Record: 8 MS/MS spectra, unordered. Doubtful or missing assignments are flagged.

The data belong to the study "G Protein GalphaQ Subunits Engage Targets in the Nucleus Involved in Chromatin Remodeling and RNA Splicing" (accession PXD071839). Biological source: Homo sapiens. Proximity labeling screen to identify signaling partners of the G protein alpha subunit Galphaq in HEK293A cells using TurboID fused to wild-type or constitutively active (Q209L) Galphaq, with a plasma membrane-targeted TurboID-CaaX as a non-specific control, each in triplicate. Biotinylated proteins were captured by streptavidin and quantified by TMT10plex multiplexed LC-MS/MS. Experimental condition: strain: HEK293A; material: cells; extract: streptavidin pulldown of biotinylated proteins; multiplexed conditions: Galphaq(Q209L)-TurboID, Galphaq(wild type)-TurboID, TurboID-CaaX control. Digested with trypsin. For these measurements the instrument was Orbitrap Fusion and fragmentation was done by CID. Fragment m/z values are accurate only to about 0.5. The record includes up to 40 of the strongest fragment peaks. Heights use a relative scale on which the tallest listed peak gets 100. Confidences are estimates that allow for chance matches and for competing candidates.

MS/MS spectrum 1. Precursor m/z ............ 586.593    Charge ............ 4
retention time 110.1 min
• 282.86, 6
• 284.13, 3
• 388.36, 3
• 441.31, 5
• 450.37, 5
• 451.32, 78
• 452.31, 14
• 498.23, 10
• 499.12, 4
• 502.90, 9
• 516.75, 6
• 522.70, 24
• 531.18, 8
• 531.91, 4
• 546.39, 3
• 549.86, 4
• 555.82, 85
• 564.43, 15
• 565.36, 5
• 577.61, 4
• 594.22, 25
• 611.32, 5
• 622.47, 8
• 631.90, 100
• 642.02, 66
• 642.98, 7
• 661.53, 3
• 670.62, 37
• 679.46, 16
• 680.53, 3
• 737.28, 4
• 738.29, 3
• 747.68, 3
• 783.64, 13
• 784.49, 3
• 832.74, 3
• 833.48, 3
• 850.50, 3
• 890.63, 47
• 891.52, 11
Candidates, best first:
- (tmtpro)-MEGDLK(tmtpro)GPEVDIK(tmtpro) - near certain, 99%
Explained intensity: 42%
Protein's organism: Homo sapiens
Fragment matches:
mz,ion
282.86,y2^2+
451.32,y1
452.31,y1 iso1
502.90,y6^2+
546.39,y2-H2O
564.43,y2
622.47,b3
642.02,b6^2+
670.62,b7^2+
679.46,y3
680.53,y3 iso1
737.28,b4
747.68,y8^2+
783.64,b9^2+
850.50,b5

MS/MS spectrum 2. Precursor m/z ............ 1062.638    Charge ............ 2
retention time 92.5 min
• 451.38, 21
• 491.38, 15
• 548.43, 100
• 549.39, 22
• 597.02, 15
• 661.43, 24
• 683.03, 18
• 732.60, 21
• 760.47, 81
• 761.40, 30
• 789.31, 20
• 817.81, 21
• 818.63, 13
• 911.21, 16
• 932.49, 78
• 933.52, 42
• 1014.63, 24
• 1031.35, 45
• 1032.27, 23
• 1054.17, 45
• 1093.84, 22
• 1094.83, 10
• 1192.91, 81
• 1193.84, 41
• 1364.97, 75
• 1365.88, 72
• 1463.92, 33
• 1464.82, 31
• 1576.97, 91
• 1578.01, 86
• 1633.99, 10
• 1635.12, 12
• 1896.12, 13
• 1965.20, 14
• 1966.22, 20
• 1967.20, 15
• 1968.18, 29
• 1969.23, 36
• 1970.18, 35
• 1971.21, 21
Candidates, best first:
- (tmtpro)-GEGPDGDVK(tmtpro)LPK(tmtpro) - near certain, 99%
Explained intensity: 68%
Protein's organism: Homo sapiens
Fragment matches:
mz,ion
451.38,y1
491.38,b2
548.43,y2
549.39,y2 iso1
661.43,y3
683.03,y7^2+
732.60,b9^2+ or a5
760.47,b5
761.40,b5 iso1
789.31,y9^2+ or b10^2+
817.81,y10^2+
932.49,b7
933.52,b7 iso1
1093.84,y4
1094.83,y4 iso1
1192.91,y5
1193.84,y5 iso1
1364.97,y7
1365.88,y7 iso1
1463.92,b9
1464.82,b9 iso1
1576.97,y9 or b10
1633.99,y10
1635.12,y10 iso1

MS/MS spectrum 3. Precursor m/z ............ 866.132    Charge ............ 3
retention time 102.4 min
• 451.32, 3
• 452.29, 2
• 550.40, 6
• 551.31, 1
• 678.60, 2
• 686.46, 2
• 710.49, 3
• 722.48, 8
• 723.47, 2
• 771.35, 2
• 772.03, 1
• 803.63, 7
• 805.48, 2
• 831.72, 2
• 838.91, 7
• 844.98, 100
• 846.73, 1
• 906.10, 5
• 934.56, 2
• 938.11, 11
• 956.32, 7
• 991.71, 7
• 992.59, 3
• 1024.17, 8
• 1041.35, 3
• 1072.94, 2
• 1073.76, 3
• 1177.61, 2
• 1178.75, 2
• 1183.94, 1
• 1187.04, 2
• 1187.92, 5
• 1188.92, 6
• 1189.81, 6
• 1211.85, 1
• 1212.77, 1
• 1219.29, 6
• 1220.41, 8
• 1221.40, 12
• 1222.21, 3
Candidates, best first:
- (tmtpro)-FSM(ox)PGFK(tmtpro)GEGPDGDVK(tmtpro) - near certain, 99%
Explained intensity: 30%
Protein's organism: Homo sapiens
Fragment matches:
mz,ion
451.32,y1
550.40,y2
551.31,y2 iso1
686.46,b3
710.49,b7^2+
722.48,y4
723.47,y4 iso1
803.63,b9^2+
805.48,y10^2+
934.56,y6
938.11,b12^2+
956.32,y13^2+
991.71,y7
992.59,y7 iso1
1024.17,b14^2+
1177.61,y9
1178.75,y9 iso1

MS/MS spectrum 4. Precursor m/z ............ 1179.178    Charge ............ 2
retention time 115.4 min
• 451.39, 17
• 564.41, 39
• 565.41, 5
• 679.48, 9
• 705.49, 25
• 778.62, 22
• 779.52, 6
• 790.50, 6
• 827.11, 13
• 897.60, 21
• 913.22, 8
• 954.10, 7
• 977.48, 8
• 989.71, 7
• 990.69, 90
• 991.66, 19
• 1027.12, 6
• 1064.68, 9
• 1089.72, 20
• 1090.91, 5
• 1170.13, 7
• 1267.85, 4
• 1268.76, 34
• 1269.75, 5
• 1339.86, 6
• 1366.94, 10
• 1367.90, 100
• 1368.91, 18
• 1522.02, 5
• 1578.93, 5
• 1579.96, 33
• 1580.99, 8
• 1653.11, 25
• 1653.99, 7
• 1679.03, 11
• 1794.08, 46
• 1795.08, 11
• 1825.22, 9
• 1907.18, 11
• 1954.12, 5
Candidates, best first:
- (tmtpro)-VEGDMK(tmtpro)VPDVDIK(tmtpro) - near certain, 99%
Explained intensity: 94%
Protein's organism: Homo sapiens
Fragment matches:
mz,ion
451.39,y1
564.41,y2
565.41,y2 iso1
679.48,y3
705.49,b4
778.62,y4
779.52,y4 iso1
790.50,b9^2+
827.11,y9^2+
897.60,b11^2+
913.22,y11^2+
954.10,b12^2+
977.48,y12^2+
990.69,y6
991.66,y6 iso1
1089.72,y7
1090.91,y7 iso1
1170.13,parent-H2O^2+
1268.76,b6
1269.75,b6 iso1
1339.86,a7
1367.90,b7
1368.91,b7 iso1
1522.02,y8
1579.96,b9
1580.99,b9 iso1
1653.11,y9
1653.99,y9 iso1
1679.03,b10
1794.08,b11
1795.08,b11 iso1
1825.22,y11
1907.18,b12
1954.12,y12

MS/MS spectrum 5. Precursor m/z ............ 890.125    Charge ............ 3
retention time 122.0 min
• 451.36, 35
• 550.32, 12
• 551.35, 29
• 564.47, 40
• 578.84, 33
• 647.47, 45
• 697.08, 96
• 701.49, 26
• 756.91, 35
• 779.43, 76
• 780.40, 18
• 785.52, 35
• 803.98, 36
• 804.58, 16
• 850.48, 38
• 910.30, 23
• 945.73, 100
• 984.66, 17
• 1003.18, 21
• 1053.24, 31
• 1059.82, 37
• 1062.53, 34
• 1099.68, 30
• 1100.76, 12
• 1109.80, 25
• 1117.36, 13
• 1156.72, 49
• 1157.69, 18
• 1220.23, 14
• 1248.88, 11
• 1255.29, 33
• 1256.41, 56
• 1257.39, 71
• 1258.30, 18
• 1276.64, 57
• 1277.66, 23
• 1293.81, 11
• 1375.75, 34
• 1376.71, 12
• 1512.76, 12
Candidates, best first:
- (tmtpro)-MDIDAPDVDVHGPDWHLK(tmtpro) - near certain, 99%
Explained intensity: 83%
Protein's organism: Homo sapiens
Fragment matches:
mz,ion
451.36,y1
550.32,y6^2+
551.35,b2
564.47,y2
578.84,y7^2+
647.47,y8^2+
697.08,y9^2+
701.49,y3
756.91,b11^2+
779.43,b4
780.40,b4 iso1
785.52,b12^2+
803.98,y11^2+
850.48,b5
910.30,y13^2+
945.73,y14^2+
984.66,b15^2+
1003.18,y15^2+
1053.24,b16^2+
1059.82,y16^2+
1062.53,b7
1099.68,y6
1100.76,y6 iso1
1109.80,b17^2+
1117.36,y17^2+
1156.72,y7
1157.69,y7 iso1
1276.64,b9
1277.66,b9 iso1
1293.81,y8
1375.75,b10
1376.71,b10 iso1
1512.76,b11

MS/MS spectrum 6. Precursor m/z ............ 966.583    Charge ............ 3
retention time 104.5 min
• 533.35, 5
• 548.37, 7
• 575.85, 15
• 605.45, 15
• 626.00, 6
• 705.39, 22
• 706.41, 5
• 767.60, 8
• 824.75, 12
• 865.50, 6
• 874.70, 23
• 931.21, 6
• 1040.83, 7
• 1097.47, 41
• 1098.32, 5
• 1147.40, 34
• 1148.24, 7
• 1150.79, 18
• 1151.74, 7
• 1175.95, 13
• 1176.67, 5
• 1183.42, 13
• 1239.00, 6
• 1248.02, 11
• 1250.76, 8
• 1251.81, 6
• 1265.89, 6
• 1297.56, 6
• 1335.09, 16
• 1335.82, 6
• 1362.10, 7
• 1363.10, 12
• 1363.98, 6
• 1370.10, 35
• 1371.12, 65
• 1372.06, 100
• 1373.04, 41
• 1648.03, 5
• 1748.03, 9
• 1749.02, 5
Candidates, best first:
- (tmtpro)-VEGDLK(tmtpro)GPEVDIK(tmtpro)GPK(tmtpro) - toss-up, 50%
- (tmtpro)-VEGDLK(tmtpro)GPEVDLK(tmtpro)GPK(tmtpro) - toss-up, 50%
The sequence fits with Ile and with Leu.
Fragment matches, assuming the first:
mz,ion
533.35,b2
548.37,y2
575.85,y5^2+
605.45,y3
626.00,b6^2+
705.39,b4
706.41,b4 iso1
767.60,b9^2+
824.75,y10^2+
865.50,b11-H2O^2+
874.70,b11^2+
931.21,b12^2+
1040.83,y11^2+
1097.47,y12^2+
1147.40,b13^2+
1150.79,y5
1151.74,y5 iso1
1175.95,b14^2+
1183.42,y14^2+
1248.02,y15^2+
1250.76,b6
1251.81,b6 iso1
1265.89,y6
1648.03,y10
1748.03,b11
1749.02,b11 iso1

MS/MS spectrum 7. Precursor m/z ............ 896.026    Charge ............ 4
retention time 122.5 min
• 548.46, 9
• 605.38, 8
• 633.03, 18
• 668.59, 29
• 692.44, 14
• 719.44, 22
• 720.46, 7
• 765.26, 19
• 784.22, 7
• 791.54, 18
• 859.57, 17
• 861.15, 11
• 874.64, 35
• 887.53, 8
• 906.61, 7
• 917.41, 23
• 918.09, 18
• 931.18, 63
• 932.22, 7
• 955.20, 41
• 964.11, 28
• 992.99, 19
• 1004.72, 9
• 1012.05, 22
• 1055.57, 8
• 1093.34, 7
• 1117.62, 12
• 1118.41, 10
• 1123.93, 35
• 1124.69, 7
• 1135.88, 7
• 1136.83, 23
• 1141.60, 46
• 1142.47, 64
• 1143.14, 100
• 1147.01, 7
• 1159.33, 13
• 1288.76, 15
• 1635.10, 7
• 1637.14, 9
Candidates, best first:
- (tmtpro)-LEGDIK(tmtpro)APSLDIK(tmtpro)GPEVDVSGPK(tmtpro) - near certain, 99%
Explained intensity: 60%
Protein's organism: Homo sapiens
Fragment matches:
mz,ion
548.46,y2
605.38,y3
633.03,b6^2+
668.59,b7^2+
692.44,y4
719.44,b4
720.46,b4 iso1
765.26,b13^3+
784.22,b14^3+
791.54,y5
859.57,b16^3+
861.15,y11^2+
874.64,b11^2+
906.61,y6
917.41,y18^3+ or y12^2+
931.18,b12^2+ or b18^3+
955.20,y19^3+
964.11,b19^3+
992.99,b20^3+
1012.05,b21^3+
1055.57,y22^3+
1117.62,y8-NH3
1123.93,y16^2+
1159.33,y17^2+
1288.76,y10

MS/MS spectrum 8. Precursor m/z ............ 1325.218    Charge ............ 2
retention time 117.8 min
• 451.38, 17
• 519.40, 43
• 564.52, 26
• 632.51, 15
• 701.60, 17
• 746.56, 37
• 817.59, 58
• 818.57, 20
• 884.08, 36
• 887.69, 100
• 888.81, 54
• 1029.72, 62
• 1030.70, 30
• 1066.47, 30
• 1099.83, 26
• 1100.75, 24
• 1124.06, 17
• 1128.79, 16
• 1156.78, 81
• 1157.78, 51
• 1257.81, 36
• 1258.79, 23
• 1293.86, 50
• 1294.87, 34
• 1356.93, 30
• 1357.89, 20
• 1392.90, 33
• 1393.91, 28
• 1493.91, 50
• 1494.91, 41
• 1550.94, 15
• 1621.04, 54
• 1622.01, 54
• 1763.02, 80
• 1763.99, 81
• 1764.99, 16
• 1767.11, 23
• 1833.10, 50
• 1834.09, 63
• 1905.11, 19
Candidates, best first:
- (tmtpro)-VDINAPDVEVHGPDWHLK(tmtpro) - near certain, 99%
Explained intensity: 92%
Protein's organism: Homo sapiens
Fragment matches:
mz,ion
451.38,y1
519.40,b2
564.52,y2
632.51,b3
701.60,y3
746.56,b4
817.59,b5
818.57,b5 iso1
887.69,y4
888.81,y4 iso1
1029.72,b7
1030.70,b7 iso1
1066.47,y16^2+
1099.83,y6
1124.06,y17^2+
1128.79,b8
1156.78,y7
1157.78,y7 iso1
1257.81,b9
1258.79,b9 iso1
1293.86,y8
1294.87,y8 iso1
1356.93,b10
1357.89,b10 iso1
1392.90,y9
1393.91,y9 iso1
1493.91,b11
1494.91,b11 iso1
1550.94,b12
1621.04,y11
1622.01,y11 iso1
1763.02,b14
1763.99,b14 iso1
1833.10,y13
1834.09,y13 iso1